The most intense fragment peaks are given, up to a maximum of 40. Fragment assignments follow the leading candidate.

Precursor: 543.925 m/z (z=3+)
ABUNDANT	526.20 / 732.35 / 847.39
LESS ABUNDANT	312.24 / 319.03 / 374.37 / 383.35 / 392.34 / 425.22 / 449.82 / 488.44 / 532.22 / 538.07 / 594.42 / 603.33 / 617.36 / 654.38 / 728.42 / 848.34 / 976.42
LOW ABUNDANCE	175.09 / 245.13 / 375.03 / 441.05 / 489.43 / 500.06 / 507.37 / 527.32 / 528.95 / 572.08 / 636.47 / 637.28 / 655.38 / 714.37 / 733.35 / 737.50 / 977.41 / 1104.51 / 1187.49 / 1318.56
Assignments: 526.20 [y4], 847.39 [b5], 732.35 [b4], 538.07 [parent-H2O 3+], 383.35 [y6-H2O 2+], 654.38 [y5], 425.22 [y3], 312.24 [y2], 728.42 [b10 2+], 976.42 [b6], 488.44 [b2 or b6 2+], 617.36 [b3], 449.82 [y7 2+], 594.42 [b8-H2O 2+], 392.34 [y6 2+], 603.33 [b8 2+], 848.34 [b5 isotope], 714.37 [b4-H2O], 733.35 [b4 isotope], 175.09 [y1], 637.28 [y5-NH3], 527.32 [y4 isotope], 977.41 [b6 isotope], 507.37 [y8 2+], 655.38 [y5 isotope], 1104.51 [b7], 1318.56 [b9], 572.08 [y9 2+], 1187.49 [b8-H2O]
ID: (tmt)-EEEDDEQTLHR, probability 99%
Modified residues: a TMT 6/10/11-plex tag on the N-terminus | Monoisotopic mass: 1628.7481 Da | Intensity explained: 84% | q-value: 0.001 | Observed mass: 1628.753 Da

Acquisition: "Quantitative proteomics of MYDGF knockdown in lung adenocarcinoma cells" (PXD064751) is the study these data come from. Organism: Homo sapiens. Protease for the digest: trypsin. Instrument = Orbitrap Fusion Lumos; fragmentation = CID. Fragments were measured at unit resolution, so match them within 0.5 m/z.